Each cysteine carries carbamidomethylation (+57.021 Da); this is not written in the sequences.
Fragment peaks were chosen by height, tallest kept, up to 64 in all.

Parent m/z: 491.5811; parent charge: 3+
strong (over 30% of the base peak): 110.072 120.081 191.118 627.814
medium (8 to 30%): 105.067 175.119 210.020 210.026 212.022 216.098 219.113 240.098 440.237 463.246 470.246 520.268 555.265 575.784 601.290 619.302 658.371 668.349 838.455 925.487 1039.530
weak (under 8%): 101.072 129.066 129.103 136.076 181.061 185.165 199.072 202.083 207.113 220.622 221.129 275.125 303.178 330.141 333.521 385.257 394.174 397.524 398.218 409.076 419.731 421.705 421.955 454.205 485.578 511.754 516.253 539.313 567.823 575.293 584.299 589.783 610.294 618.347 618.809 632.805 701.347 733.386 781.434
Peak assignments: y1 at 175.12; y2 at 303.18; y3 at 440.24; y3(2+) at 220.62; y4 at 555.27; y5 at 668.35; y6 at 781.43; y7 at 838.46; y7(2+) at 419.73; y8 at 925.49; y8(2+) at 463.25; y9 at 1039.53; y9(2+) at 520.27; y10(2+) at 584.30; y11(2+) at 627.81; y12(2+) at 701.35; b2 at 219.11; y9-NH3(2+) at 511.75; y10-H2O(2+) at 575.29; y10-NH3(2+) at 575.78; y11-H2O(2+) at 618.81; y11-NH3(2+) at 619.30; a2 at 191.12; prec-H2O(3+) at 485.58; int. NS at 202.08; int. SQ at 216.10; int. SQN at 330.14; immonium Q at 101.07; immonium H at 110.07; immonium F at 120.08
Candidate: AFSQNSGLIN[Deamidated]HQR
Estimated probability: 99%
PTMs: deamidation on N10; Chemical formula: C62H97N21O21; Theoretical neutral mass: 1471.7168 Da; Mass error: +3.2 ppm; Share of listed intensity explained: 72%; Bonds covered: 12 of 12; Protein's organism: Homo sapiens; Residues whose order the peaks leave open: none

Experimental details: Taxonomy: Homo sapiens. Sample conditions: strain: U2OS; material: cells; method: Q Exactive HF; fraction: F4. Digestion: trypsin. Ions fragmented via HCD.